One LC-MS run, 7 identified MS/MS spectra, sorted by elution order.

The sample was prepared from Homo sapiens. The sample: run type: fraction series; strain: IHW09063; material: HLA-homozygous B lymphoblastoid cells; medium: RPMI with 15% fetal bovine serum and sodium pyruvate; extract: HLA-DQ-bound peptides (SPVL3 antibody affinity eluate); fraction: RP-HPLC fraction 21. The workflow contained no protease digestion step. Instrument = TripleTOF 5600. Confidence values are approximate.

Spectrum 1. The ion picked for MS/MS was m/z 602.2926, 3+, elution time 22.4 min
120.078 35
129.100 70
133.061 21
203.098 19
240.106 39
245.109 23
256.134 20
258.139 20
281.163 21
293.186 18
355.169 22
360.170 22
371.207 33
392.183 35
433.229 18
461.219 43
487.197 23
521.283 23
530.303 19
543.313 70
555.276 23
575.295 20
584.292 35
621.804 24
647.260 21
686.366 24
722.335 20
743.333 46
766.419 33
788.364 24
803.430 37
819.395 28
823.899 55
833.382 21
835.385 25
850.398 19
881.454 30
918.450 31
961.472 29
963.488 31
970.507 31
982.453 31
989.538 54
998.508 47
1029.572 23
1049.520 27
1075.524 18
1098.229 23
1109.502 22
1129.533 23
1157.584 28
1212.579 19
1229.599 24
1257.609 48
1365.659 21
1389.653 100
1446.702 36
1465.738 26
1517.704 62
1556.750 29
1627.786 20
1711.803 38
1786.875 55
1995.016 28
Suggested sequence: GTEQFTAMRDLYMKN (90%)
Modifications: none | Matched intensity: 21% | Order not shown by the fragments: G1-T2, T6-L11, M13-K14
Fragment ions:
120.078 35 F immonium
129.100 70 n/a
133.061 21 y(1)
203.098 19 n/a
240.106 39 n/a
245.109 23 n/a
256.134 20 n/a
258.139 20 n/a
281.163 21 n/a
293.186 18 n/a
355.169 22 n/a
360.170 22 n/a
371.207 33 n/a
392.183 35 y(3)
433.229 18 n/a
461.219 43 y(7)-H2O(2+)
487.197 23 n/a
521.283 23 n/a
530.303 19 n/a
543.313 70 n/a
555.276 23 y(4)
575.295 20 n/a
584.292 35 n/a
621.804 24 y(10)(2+)
647.260 21 b(6)-NH3
686.366 24 n/a
722.335 20 n/a
743.333 46 n/a
766.419 33 n/a
788.364 24 n/a
803.430 37 n/a
819.395 28 n/a
823.899 55 y(13)(2+)
833.382 21 n/a
835.385 25 n/a
850.398 19 n/a
881.454 30 n/a
918.450 31 n/a
961.472 29 n/a
963.488 31 n/a
970.507 31 n/a
982.453 31 n/a
989.538 54 n/a
998.508 47 n/a
1029.572 23 n/a
1049.520 27 n/a
1075.524 18 n/a
1098.229 23 n/a
1109.502 22 n/a
1129.533 23 n/a
1157.584 28 n/a
1212.579 19 n/a
1229.599 24 n/a
1257.609 48 n/a
1365.659 21 n/a
1389.653 100 y(11)
1446.702 36 n/a
1465.738 26 n/a
1517.704 62 y(12)
1556.750 29 n/a
1627.786 20 n/a
1711.803 38 n/a
1786.875 55 n/a
1995.016 28 n/a

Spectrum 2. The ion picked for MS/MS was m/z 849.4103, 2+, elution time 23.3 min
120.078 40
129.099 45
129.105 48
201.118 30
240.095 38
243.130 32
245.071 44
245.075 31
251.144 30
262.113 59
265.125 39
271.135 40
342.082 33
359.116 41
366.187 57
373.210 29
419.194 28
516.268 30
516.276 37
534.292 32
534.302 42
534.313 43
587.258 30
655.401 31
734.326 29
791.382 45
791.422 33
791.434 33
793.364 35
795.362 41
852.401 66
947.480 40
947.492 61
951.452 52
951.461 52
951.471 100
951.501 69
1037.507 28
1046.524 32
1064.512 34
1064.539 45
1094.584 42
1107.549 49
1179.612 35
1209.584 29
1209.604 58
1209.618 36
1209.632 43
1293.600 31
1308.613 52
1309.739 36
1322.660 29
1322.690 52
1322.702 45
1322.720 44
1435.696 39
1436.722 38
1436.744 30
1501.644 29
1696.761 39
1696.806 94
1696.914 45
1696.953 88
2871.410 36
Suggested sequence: YEKIQEGVFDINNE (99%)
Modifications: none | Matched intensity: 20% | Protein's organism: Homo sapiens | Order not shown by the fragments: Y1-I4, Q5-E6, G7-V8, N13-E14
Fragment ions:
120.078 40 F immonium
129.099 45 n/a
129.105 48 n/a
201.118 30 n/a
240.095 38 n/a
243.130 32 n/a
245.071 44 n/a
245.075 31 y(2)-NH3
251.144 30 n/a
262.113 59 y(2)
265.125 39 a(2)
271.135 40 n/a
342.082 33 n/a
359.116 41 y(3)-NH3
366.187 57 n/a
373.210 29 n/a
419.194 28 n/a
516.268 30 n/a
516.276 37 b(4)-H2O
534.292 32 b(4)
534.302 42 n/a
534.313 43 n/a
587.258 30 n/a
655.401 31 n/a
734.326 29 y(6)-NH3
791.382 45 b(6)
791.422 33 n/a
791.434 33 n/a
793.364 35 n/a
795.362 41 n/a
852.401 66 n/a
947.480 40 b(8)
947.492 61 n/a
951.452 52 n/a
951.461 52 n/a
951.471 100 n/a
951.501 69 n/a
1037.507 28 n/a
1046.524 32 n/a
1064.512 34 n/a
1064.539 45 n/a
1094.584 42 b(9)
1107.549 49 n/a
1179.612 35 n/a
1209.584 29 b(10)
1209.604 58 n/a
1209.618 36 n/a
1209.632 43 n/a
1293.600 31 n/a
1308.613 52 n/a
1309.739 36 n/a
1322.660 29 b(11)
1322.690 52 n/a
1322.702 45 n/a
1322.720 44 n/a
1435.696 39 n/a
1436.722 38 b(12)
1436.744 30 n/a
1501.644 29 n/a
1696.761 39 n/a
1696.806 94 n/a
1696.914 45 n/a
1696.953 88 n/a
2871.410 36 n/a

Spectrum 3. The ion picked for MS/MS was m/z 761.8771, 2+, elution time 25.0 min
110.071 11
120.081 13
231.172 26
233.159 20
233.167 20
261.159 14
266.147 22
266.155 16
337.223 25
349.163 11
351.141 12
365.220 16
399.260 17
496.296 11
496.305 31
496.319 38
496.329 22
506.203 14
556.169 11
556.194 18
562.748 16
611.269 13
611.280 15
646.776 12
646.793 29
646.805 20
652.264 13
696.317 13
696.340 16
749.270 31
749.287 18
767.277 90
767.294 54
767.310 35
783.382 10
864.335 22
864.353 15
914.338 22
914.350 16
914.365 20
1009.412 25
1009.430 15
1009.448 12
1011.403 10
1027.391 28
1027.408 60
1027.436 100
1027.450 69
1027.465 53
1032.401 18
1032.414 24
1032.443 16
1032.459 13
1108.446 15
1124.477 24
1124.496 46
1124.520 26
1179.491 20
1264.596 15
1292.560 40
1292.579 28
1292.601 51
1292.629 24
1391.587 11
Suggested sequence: IFPNHACEDPPAVL (99%)
Modifications: none | Matched intensity: 29% | Protein's organism: Homo sapiens | Order not shown by the fragments: I1-F2, P3-C7, E8-D9
Fragment ions:
110.071 11 H immonium
120.081 13 F immonium
231.172 26 y(2)
233.159 20 n/a
233.167 20 a(2)
261.159 14 b(2)
266.147 22 n/a
266.155 16 int PPA
337.223 25 n/a
349.163 11 int PNH
351.141 12 n/a
365.220 16 int PPAV
399.260 17 y(4)
496.296 11 n/a
496.305 31 n/a
496.319 38 y(5)
496.329 22 n/a
506.203 14 n/a
556.169 11 n/a
556.194 18 n/a
562.748 16 b(10)(2+)
611.269 13 b(11)(2+)
611.280 15 n/a
646.776 12 n/a
646.793 29 b(12)(2+)
646.805 20 n/a
652.264 13 n/a
696.317 13 b(13)(2+)
696.340 16 n/a
749.270 31 n/a
749.287 18 n/a
767.277 90 n/a
767.294 54 n/a
767.310 35 n/a
783.382 10 b(7)
864.335 22 n/a
864.353 15 n/a
914.338 22 n/a
914.350 16 n/a
914.365 20 n/a
1009.412 25 b(9)-H2O
1009.430 15 n/a
1009.448 12 n/a
1011.403 10 n/a
1027.391 28 n/a
1027.408 60 n/a
1027.436 100 b(9)
1027.450 69 n/a
1027.465 53 n/a
1032.401 18 n/a
1032.414 24 n/a
1032.443 16 n/a
1032.459 13 n/a
1108.446 15 n/a
1124.477 24 b(10)
1124.496 46 n/a
1124.520 26 n/a
1179.491 20 n/a
1264.596 15 a(12)
1292.560 40 n/a
1292.579 28 b(12)
1292.601 51 n/a
1292.629 24 n/a
1391.587 11 b(13)

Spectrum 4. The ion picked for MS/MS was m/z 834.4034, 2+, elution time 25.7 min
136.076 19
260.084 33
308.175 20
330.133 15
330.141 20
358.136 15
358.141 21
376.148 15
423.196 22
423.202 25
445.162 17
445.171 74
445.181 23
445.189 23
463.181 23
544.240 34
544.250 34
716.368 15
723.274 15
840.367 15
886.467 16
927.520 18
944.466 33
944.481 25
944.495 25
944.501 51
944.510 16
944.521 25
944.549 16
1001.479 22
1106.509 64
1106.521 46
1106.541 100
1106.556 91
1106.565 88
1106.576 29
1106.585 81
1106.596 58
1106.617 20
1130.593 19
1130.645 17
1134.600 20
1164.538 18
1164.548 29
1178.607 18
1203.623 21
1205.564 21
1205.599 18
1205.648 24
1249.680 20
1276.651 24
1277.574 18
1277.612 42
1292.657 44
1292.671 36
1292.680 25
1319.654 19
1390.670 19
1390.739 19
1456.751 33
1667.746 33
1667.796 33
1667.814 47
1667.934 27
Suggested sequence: DPYSVPARDYLIDGS (99%)
Modifications: none | Matched intensity: 28% | Protein's organism: Homo sapiens | Order not shown by the fragments: D1-Y3, P6-R8, D13-S15
Fragment ions:
136.076 19 Y immonium
260.084 33 y(3)-H2O
308.175 20 n/a
330.133 15 n/a
330.141 20 n/a
358.136 15 n/a
358.141 21 b(3)-H2O
376.148 15 b(3)
423.196 22 n/a
423.202 25 n/a
445.162 17 n/a
445.171 74 b(4)-H2O
445.181 23 n/a
445.189 23 n/a
463.181 23 b(4)
544.240 34 b(5)-H2O
544.250 34 n/a
716.368 15 int PARDYL
723.274 15 n/a
840.367 15 n/a
886.467 16 b(8)
927.520 18 n/a
944.466 33 n/a
944.481 25 n/a
944.495 25 n/a
944.501 51 n/a
944.510 16 n/a
944.521 25 n/a
944.549 16 n/a
1001.479 22 b(9)
1106.509 64 n/a
1106.521 46 n/a
1106.541 100 y(10)
1106.556 91 n/a
1106.565 88 n/a
1106.576 29 n/a
1106.585 81 n/a
1106.596 58 n/a
1106.617 20 n/a
1130.593 19 n/a
1130.645 17 n/a
1134.600 20 n/a
1164.538 18 b(10)
1164.548 29 n/a
1178.607 18 n/a
1203.623 21 n/a
1205.564 21 n/a
1205.599 18 y(11)
1205.648 24 n/a
1249.680 20 n/a
1276.651 24 n/a
1277.574 18 n/a
1277.612 42 b(11)
1292.657 44 y(12)
1292.671 36 n/a
1292.680 25 n/a
1319.654 19 n/a
1390.670 19 b(12)
1390.739 19 n/a
1456.751 33 n/a
1667.746 33 n/a
1667.796 33 precursor
1667.814 47 n/a
1667.934 27 n/a

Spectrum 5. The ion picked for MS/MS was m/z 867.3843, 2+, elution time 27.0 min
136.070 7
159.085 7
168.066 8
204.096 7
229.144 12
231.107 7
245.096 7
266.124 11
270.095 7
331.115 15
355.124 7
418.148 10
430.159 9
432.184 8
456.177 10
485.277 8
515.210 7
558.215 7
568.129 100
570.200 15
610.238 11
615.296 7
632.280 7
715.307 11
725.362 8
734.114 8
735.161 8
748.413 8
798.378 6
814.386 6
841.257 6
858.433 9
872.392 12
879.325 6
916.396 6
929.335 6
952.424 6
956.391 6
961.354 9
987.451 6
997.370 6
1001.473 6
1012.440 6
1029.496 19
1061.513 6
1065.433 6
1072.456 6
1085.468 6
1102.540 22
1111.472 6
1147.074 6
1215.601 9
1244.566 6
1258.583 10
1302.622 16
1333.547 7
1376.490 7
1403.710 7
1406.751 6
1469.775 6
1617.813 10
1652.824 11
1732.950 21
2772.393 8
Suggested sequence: TDNTSLDDFHVNGGEL (90%)
Modifications: none | Matched intensity: 14% | Protein's organism: Homo sapiens | Order not shown by the fragments: T1-N3, H10-L16
Fragment ions:
136.070 7 n/a
159.085 7 n/a
168.066 8 n/a
204.096 7 n/a
229.144 12 n/a
231.107 7 n/a
245.096 7 n/a
266.124 11 n/a
270.095 7 n/a
331.115 15 b(3)
355.124 7 n/a
418.148 10 n/a
430.159 9 n/a
432.184 8 b(4)
456.177 10 n/a
485.277 8 n/a
515.210 7 n/a
558.215 7 n/a
568.129 100 n/a
570.200 15 n/a
610.238 11 n/a
615.296 7 n/a
632.280 7 b(6)
715.307 11 n/a
725.362 8 y(7)
734.114 8 n/a
735.161 8 n/a
748.413 8 n/a
798.378 6 n/a
814.386 6 n/a
841.257 6 n/a
858.433 9 n/a
872.392 12 y(8)
879.325 6 n/a
916.396 6 n/a
929.335 6 n/a
952.424 6 n/a
956.391 6 n/a
961.354 9 n/a
987.451 6 y(9)
997.370 6 n/a
1001.473 6 n/a
1012.440 6 n/a
1029.496 19 n/a
1061.513 6 n/a
1065.433 6 n/a
1072.456 6 n/a
1085.468 6 y(10)-NH3
1102.540 22 n/a
1111.472 6 n/a
1147.074 6 n/a
1215.601 9 y(11)
1244.566 6 n/a
1258.583 10 n/a
1302.622 16 y(12)
1333.547 7 n/a
1376.490 7 n/a
1403.710 7 n/a
1406.751 6 n/a
1469.775 6 n/a
1617.813 10 n/a
1652.824 11 n/a
1732.950 21 n/a
2772.393 8 n/a

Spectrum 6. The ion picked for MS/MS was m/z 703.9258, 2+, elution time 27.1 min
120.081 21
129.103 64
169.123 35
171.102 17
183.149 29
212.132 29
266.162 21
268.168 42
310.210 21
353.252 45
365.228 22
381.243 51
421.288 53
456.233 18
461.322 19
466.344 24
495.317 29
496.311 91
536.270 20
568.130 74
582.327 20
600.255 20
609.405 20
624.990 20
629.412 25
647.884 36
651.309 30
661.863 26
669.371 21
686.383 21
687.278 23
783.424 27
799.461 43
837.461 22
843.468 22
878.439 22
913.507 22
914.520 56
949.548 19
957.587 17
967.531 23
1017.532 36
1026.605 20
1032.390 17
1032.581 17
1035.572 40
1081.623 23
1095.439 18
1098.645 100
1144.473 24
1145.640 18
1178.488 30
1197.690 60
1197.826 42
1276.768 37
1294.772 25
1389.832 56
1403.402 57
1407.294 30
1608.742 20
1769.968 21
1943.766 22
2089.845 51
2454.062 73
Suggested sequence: LPVAINGNGPTKIL (90%)
Modifications: none | Matched intensity: 14% | Protein's organism: Homo sapiens | Order not shown by the fragments: L1-V3, G7-L14
Fragment ions:
120.081 21 n/a
129.103 64 n/a
169.123 35 n/a
171.102 17 n/a
183.149 29 a(2)
212.132 29 n/a
266.162 21 n/a
268.168 42 n/a
310.210 21 b(3)
353.252 45 a(4)
365.228 22 n/a
381.243 51 b(4)
421.288 53 n/a
456.233 18 n/a
461.322 19 n/a
466.344 24 n/a
495.317 29 n/a
496.311 91 n/a
536.270 20 n/a
568.130 74 n/a
582.327 20 n/a
600.255 20 n/a
609.405 20 n/a
624.990 20 n/a
629.412 25 n/a
647.884 36 n/a
651.309 30 n/a
661.863 26 n/a
669.371 21 n/a
686.383 21 n/a
687.278 23 n/a
783.424 27 n/a
799.461 43 y(8)
837.461 22 n/a
843.468 22 n/a
878.439 22 n/a
913.507 22 y(9)
914.520 56 n/a
949.548 19 n/a
957.587 17 n/a
967.531 23 n/a
1017.532 36 b(11)-NH3
1026.605 20 y(10)
1032.390 17 n/a
1032.581 17 n/a
1035.572 40 n/a
1081.623 23 n/a
1095.439 18 n/a
1098.645 100 n/a
1144.473 24 n/a
1145.640 18 b(12)-NH3
1178.488 30 n/a
1197.690 60 n/a
1197.826 42 n/a
1276.768 37 n/a
1294.772 25 n/a
1389.832 56 n/a
1403.402 57 n/a
1407.294 30 n/a
1608.742 20 n/a
1769.968 21 n/a
1943.766 22 n/a
2089.845 51 n/a
2454.062 73 n/a

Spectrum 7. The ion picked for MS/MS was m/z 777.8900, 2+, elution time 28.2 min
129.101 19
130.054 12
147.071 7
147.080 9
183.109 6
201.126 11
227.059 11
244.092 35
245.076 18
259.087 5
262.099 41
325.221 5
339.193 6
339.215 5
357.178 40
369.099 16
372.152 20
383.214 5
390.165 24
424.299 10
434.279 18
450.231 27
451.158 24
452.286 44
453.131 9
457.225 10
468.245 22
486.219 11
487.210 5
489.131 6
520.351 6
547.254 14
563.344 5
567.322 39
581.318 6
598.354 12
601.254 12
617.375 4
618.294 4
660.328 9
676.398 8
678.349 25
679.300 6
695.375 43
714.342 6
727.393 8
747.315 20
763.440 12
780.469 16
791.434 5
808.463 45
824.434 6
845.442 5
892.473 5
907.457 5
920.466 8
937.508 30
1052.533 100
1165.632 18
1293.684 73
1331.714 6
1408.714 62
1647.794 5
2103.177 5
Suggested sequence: (pyro)-QVKIDQIEDLQDQ (99%)
Modifications: cyclisation to pyroglutamate on the N-terminus | Matched intensity: 72% | Protein's organism: Homo sapiens | Order not shown by the fragments: Q1-K3
Fragment ions:
129.101 19 n/a
130.054 12 y(1)-NH3
147.071 7 n/a
147.080 9 y(1)
183.109 6 a(2)
201.126 11 n/a
227.059 11 n/a
244.092 35 y(2)-H2O
245.076 18 y(2)-NH3
259.087 5 n/a
262.099 41 y(2)
325.221 5 n/a
339.193 6 b(6)-H2O(2+)
339.215 5 b(3)
357.178 40 int IDQ
369.099 16 n/a
372.152 20 y(3)-H2O
383.214 5 n/a
390.165 24 y(3)
424.299 10 a(4)
434.279 18 b(4)-H2O
450.231 27 n/a
451.158 24 n/a
452.286 44 b(4)
453.131 9 n/a
457.225 10 n/a
468.245 22 n/a
486.219 11 y(4)-NH3
487.210 5 n/a
489.131 6 n/a
520.351 6 n/a
547.254 14 n/a
563.344 5 n/a
567.322 39 b(5)
581.318 6 n/a
598.354 12 n/a
601.254 12 y(5)-NH3
617.375 4 n/a
618.294 4 y(5)
660.328 9 n/a
676.398 8 n/a
678.349 25 b(6)-NH3
679.300 6 n/a
695.375 43 b(6)
714.342 6 n/a
727.393 8 n/a
747.315 20 y(6)
763.440 12 n/a
780.469 16 a(7)
791.434 5 b(7)-NH3
808.463 45 b(7)
824.434 6 n/a
845.442 5 n/a
892.473 5 n/a
907.457 5 n/a
920.466 8 b(8)-NH3
937.508 30 b(8)
1052.533 100 b(9)
1165.632 18 b(10)
1293.684 73 b(11)
1331.714 6 n/a
1408.714 62 b(12)
1647.794 5 n/a
2103.177 5 n/a